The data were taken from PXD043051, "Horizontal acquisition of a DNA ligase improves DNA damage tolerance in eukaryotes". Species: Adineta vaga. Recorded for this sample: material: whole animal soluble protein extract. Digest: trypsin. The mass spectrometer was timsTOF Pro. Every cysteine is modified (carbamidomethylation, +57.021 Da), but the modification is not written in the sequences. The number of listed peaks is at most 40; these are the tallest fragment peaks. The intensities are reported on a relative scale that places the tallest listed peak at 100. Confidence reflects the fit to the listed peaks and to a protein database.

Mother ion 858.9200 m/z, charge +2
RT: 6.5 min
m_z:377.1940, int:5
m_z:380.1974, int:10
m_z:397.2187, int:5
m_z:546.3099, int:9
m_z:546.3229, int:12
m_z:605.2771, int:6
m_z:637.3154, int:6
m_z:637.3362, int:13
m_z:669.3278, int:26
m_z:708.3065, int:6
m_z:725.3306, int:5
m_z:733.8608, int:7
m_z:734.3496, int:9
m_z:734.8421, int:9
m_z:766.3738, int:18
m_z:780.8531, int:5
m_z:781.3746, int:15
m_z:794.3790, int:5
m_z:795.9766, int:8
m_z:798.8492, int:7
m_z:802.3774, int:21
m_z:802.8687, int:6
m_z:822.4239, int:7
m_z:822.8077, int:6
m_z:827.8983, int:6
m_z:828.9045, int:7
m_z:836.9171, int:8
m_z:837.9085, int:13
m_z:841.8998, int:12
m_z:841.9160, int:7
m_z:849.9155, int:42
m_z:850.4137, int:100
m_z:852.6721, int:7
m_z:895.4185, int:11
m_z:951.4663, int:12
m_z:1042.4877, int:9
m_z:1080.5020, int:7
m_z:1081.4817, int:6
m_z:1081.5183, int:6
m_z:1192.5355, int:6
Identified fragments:
ion	m/z
y_4	546.3099
y_6 +FE	822.4239
y_7 +E	951.4663
y_8 +E	1080.5020
y_9²⁺ +E	605.2771
y_10²⁺ +K	669.3278
y_12²⁺ +HE	802.3774
b_3 +IHE	380.1974
b_5 +KE	637.3362
b_6 +E	766.3738
b_7 +E	895.4185
b_8 +F	1042.4877
y_9-NH3	1192.5355
y_11-NH3²⁺	725.3306
prec-H2O²⁺	849.9155
prec-NH3²⁺	850.4137
Best match: IHEKEEEFENTRR
Confidence: 99%
Modifications: none
Monoisotopic mass: 1715.8227 Da
Error: +1.6 ppm
Bond coverage: 8 of 12
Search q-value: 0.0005
Observed mass: 1715.825 Da